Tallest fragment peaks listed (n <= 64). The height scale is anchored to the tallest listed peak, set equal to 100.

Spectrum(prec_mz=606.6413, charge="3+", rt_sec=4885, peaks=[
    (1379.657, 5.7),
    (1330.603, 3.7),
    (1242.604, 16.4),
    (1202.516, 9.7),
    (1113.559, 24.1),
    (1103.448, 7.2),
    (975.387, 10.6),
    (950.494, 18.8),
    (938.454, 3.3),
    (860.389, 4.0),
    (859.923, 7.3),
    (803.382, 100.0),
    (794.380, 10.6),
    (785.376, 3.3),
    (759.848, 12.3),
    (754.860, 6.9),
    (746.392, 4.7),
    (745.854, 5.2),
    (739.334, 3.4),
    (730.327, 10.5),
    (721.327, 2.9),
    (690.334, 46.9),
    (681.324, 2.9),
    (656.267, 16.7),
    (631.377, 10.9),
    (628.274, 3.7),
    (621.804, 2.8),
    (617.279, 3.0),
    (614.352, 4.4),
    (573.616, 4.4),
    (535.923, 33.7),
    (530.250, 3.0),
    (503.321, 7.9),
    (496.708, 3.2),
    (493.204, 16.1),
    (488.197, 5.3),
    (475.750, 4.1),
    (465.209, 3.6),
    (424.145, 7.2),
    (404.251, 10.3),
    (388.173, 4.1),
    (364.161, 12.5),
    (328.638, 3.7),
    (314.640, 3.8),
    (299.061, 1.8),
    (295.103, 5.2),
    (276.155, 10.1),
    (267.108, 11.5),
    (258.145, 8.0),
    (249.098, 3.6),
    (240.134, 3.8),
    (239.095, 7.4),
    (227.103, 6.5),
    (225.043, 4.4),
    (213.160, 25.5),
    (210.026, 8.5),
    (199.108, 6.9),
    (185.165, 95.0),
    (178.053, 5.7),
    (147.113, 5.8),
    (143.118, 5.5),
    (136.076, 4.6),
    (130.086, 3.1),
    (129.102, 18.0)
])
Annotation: 147.113 = y1 | 276.155 = y2 | 404.251 = y3 | 503.321 = y4 | 631.377 = y5 | 950.494 = y8 | 475.750 = y8 2+ | 1113.559 = y9 | 1242.604 = y10 | 621.804 = y10 2+ | 1379.657 = y11 | 690.334 = y11 2+ | 754.860 = y12 2+ | 803.382 = y13 2+ | 535.923 = y13 3+ | 859.923 = y14 2+ | 573.616 = y14 3+ | 213.160 = b2 | 129.102 = y1-H2O | 130.086 = y1-NH3 | 258.145 = y2-H2O | 614.352 = y5-NH3 | 681.324 = y11-H2O 2+ | 745.854 = y12-H2O 2+ | 794.380 = y13-H2O 2+ | 185.165 = a2 | 199.108 = internal PE-CO | 227.103 = internal PE | 249.098 = internal EH-H2O | 267.108 = internal EH | 364.161 = internal PEH | 493.204 = internal PEHE | 656.267 = internal PEHEY | 136.076 = Y immonium
Call: VLPEHEYFGDQVKEK, very high, 99%
Modifications: none | Elemental formula: C83H124N20O26 | Precursor mass error: +1.4 ppm | Matched intensity: 78% | Bond coverage: 12 of 14 | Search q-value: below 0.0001 | Source protein: Ferredoxin--NADP reductase (fpr, Q9HYK7) | Protein positions: 159-173 | Neutral mass: 1816.902 Da | Order taken from the database: F8-D10

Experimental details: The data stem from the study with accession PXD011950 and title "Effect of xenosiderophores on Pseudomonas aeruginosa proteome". Taxon: Pseudomonas aeruginosa PAO1. The sample: strain: PAO1; material: cell lysate; medium: iron-starvation medium. Proteins were digested with trypsin. Instrument | Q Exactive.